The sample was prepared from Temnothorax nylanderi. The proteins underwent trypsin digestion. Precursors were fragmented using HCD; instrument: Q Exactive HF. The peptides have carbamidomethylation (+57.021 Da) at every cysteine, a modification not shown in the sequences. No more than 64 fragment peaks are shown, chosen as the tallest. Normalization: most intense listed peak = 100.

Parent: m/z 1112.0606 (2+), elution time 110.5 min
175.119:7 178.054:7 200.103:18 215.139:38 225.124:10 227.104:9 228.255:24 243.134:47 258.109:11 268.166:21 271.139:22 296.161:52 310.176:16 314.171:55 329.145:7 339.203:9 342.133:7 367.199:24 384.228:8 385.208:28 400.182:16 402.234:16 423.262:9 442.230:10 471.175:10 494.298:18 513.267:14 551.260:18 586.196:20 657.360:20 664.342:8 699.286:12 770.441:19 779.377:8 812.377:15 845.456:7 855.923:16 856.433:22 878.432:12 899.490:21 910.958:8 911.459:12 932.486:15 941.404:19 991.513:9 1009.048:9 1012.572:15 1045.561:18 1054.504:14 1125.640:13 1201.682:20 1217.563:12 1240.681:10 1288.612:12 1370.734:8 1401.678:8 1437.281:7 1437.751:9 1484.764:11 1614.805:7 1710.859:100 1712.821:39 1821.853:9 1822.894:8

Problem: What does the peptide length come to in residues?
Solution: 19 residues long.

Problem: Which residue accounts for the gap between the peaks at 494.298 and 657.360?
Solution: Delta = 163.062; match: tyrosine (Y) (residue mass 163.063).

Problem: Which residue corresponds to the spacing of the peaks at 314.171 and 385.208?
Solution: They sit 71.037 apart, and that matches alanine (A) (residue mass 71.037).

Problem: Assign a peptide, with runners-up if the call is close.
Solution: ELAAQPEDEDLLELYALYK, 99%

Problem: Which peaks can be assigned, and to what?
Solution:
200.10 internal-AQ
215.14 a2
225.12 b2-H2O
227.10 internal-PE
243.13 b2
271.14 internal-AAQ
296.16 b3-H2O
310.18 y2
314.17 b3
367.20 b4-H2O
385.21 b4
423.26 y3
471.18 internal-PEDE
494.30 y4
513.27 b5
586.20 internal-PEDED
657.36 y5
699.29 internal-PEDEDL
770.44 y6
855.92 y14++
899.49 y7
910.96 y15-H2O++
911.46 y15-H2O++ isotope
1012.57 y8
1240.68 y10
1484.76 y12
1710.86 y14